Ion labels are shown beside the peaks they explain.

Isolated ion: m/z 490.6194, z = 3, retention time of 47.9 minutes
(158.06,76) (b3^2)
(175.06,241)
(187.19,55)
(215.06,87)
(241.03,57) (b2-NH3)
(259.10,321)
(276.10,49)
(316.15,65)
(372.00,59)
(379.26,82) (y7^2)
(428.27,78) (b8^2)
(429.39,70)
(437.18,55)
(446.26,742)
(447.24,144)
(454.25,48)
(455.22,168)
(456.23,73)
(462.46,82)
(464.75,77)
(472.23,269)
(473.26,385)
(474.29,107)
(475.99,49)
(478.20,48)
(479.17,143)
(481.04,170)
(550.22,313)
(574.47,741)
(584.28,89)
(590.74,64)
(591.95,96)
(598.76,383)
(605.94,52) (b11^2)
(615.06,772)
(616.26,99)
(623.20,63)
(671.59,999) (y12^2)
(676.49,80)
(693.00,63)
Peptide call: KEGD(cam)LLAAQARLK [0.15] / KE(cam)GDLLAAQARLK [0.15] / WGRGGARLSGLLAR [0.05]

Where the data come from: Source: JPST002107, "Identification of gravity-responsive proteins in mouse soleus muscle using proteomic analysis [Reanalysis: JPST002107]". Material from Mus musculus was analysed. Digestion was done with trypsin. Tandem mass spectra were obtained on LTQ Orbitrap Elite by means of CID fragmentation. Expect fragment mass errors of up to 0.5 m/z.